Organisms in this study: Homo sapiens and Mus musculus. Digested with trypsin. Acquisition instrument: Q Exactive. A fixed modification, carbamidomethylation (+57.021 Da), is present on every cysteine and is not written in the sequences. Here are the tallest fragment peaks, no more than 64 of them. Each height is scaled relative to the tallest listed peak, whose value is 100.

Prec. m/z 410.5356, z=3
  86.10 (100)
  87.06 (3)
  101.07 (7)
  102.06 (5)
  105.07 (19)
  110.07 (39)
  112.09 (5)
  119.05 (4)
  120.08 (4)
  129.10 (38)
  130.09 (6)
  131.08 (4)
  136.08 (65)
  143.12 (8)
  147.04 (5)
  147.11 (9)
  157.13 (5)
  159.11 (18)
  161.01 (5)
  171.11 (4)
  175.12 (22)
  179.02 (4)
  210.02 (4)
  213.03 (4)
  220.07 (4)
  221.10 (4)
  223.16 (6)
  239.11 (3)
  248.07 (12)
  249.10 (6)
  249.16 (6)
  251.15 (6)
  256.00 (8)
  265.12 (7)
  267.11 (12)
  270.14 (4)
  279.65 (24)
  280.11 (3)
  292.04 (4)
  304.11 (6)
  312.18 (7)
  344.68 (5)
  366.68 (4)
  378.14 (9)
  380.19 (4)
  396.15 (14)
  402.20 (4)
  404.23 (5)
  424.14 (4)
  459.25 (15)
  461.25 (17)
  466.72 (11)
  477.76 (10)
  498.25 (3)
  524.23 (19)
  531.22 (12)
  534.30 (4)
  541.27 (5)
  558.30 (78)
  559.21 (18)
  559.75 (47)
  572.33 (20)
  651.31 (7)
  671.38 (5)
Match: YEEHIPGQTR, probability 99%
Modified residues: none
Monoisotopic mass: 1228.5836 Da
Precursor error: +1.1 ppm
Intensity explained: 57%
Bonds covered: 5 of 9
Observed mass: 1228.585 Da
Specificity: one end was not made by the enzyme
Order not fixed by the main ion series: Y1-H4, Q8-T9
Identified fragments:
  175.12 y1
  404.23 y3
  461.25 y4
  558.30 y5
  279.65 y5^2
  671.38 y6
  559.21 b4
  280.11 b4^2
  541.27 y5-NH3
  265.12 a2
  531.22 a4
  223.16 int. HI-CO
  239.11 int. EH-CO
  249.10 int. EH-H2O
  251.15 int. HI
  267.11 int. EH
  378.14 int. EEH-H2O
  380.19 int. EHI
  396.15 int. EEH
  86.10 imm(L/I)
  101.07 imm(Q)
  102.06 imm(E)
  110.07 imm(H)
  112.09 imm(R-NH3)
  136.08 imm(Y)